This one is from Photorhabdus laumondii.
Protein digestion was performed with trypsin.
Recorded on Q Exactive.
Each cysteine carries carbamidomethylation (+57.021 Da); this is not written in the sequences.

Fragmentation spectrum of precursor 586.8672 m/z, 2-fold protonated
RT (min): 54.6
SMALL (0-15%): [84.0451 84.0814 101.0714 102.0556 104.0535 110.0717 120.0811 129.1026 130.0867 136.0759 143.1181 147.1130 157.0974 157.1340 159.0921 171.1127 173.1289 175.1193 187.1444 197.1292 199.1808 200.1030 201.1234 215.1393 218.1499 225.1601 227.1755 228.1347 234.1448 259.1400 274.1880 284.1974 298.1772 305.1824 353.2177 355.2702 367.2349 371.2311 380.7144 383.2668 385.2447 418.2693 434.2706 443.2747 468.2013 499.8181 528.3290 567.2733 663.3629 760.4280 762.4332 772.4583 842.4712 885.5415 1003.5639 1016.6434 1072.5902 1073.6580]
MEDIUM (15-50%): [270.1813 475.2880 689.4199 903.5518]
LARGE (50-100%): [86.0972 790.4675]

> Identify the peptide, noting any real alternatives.
VGLLTTIGLSAK - firm, 99%

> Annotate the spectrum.
K-NH3 immonium 84.0814
L/I immonium 86.0972
a2+ 129.1026
y1-NH3+ 130.0867
int. GL-CO 143.1181
y1+ 147.1130
b2+ 157.0974
int. GL 171.1127
int. LT-CO 187.1444
int. LT-H2O 197.1292
int. LL-CO 199.1808
y2-NH3+ 201.1234
int. LT 215.1393
y2+ 218.1499
int. LL 227.1755
b3+ 270.1813
int. GLL 284.1974
y3+ 305.1824
a4+ 355.2702
int. IGLS 371.2311
b4+ 383.2668
int. GLLT 385.2447
y4+ 418.2693
y9-H2O++ 443.2747
y5+ 475.2880
y10-H2O++ 499.8181
y11-H2O++ 528.3290
y7+ 689.4199
y8-H2O+ 772.4583
y8+ 790.4675
y9-H2O+ 885.5415
y9+ 903.5518
y10+ 1016.6434
y11+ 1073.6580

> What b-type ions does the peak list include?
b2, b3 and b4.

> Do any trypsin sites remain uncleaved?
The peptide contains none.